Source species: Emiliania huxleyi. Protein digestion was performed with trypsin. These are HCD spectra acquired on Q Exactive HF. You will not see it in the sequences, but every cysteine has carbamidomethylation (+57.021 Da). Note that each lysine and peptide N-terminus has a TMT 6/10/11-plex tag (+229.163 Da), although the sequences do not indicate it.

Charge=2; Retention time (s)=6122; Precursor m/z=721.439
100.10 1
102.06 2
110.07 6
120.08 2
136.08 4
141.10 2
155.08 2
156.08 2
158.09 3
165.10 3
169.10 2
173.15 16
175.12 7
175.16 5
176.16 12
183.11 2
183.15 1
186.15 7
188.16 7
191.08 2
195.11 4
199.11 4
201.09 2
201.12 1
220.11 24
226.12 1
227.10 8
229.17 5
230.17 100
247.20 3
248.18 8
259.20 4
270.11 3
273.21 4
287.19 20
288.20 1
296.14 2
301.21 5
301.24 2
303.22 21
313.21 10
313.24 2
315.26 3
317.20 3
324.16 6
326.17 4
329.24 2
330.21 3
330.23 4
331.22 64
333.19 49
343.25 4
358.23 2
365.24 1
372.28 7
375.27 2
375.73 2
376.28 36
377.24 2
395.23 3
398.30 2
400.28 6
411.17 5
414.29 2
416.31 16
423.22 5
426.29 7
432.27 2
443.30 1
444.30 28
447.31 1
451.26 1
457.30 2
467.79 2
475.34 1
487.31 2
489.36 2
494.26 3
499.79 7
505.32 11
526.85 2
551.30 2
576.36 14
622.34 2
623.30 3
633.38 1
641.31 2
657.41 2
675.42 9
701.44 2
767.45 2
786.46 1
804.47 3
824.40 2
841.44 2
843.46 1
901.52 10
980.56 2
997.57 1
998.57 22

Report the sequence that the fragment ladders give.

The precursor's neutral mass is 1440.863 Da, given m/z 721.439 and charge 2+.

From a start of water plus a proton (19.018), the y ions read from the C-terminal end:
y1 376.28: +357.26 = K(+229.16)
y2 505.32: +129.04 = E
y3 576.36: +71.04 = A
y4 675.42: +99.06 = V
y5 804.47: +129.05 = E
y6 901.52: +97.05 = P
y7 998.57: +97.05 = P
The last y ion falls 443.30 short of MH+, which corresponds to maybe L/I + T, after taking off the terminal +229.16; order not shown

b fragments, read from the N-terminus, starting with one proton (1.007):
b1 331.22: +330.21 = T with the terminal +229.16
b2 444.30: +113.08 = L/I
b? 767.45: +323.15 = maybe H + W; order not shown

The match is the peptide TLPPEVAEK. Its calculated mass is 1440.859 Da. The masses do not tell L from I, so that choice is not read from the ladders.

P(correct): 99%
Peak labels:
230.17  tag ion
331.22  b_1
376.28  y_1
444.30  b_2
998.57  y_7
303.22  a_1
416.31  a_2
576.36  y_3
505.32  y_2
901.52  y_6
675.42  y_4
499.79  y_7^2
426.29  b_2-H2O
324.16  internal-PPE
423.22  internal-PPEV
326.17  internal-PEV
494.26  internal-PPEVA
804.47  y_5
623.30  internal-PPEVAE
980.56  y_7-H2O
487.31  y_2-H2O
657.41  y_4-H2O
767.45  b_5
102.06  imm. E
786.46  y_5-H2O
451.26  y_6^2